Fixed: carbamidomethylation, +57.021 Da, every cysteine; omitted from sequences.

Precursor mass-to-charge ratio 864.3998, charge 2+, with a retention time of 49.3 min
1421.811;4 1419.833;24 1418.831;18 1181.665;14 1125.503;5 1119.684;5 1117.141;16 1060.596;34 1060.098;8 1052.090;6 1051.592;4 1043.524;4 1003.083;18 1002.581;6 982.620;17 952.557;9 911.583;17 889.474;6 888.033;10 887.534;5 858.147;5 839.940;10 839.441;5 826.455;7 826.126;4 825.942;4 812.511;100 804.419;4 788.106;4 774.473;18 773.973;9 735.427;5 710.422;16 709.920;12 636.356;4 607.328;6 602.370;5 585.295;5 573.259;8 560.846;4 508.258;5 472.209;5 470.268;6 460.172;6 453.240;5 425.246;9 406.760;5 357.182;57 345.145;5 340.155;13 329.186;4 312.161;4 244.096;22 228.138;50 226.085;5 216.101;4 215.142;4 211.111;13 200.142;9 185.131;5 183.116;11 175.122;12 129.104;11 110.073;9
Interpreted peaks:
mz,ion
175.122,y1 +R
1125.503,y9
185.131,b2 +AL
Sequence: ALAEAM[Oxidation]FEDEDAMIR
Match confidence: 0.60
Next best: none in contention

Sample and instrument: Sample details: material: bacterial cells; medium: meat simulation medium; time: exponential growth phase. Protein cleavage by trypsin. Instrument = Q Exactive HF-X; fragmentation = HCD.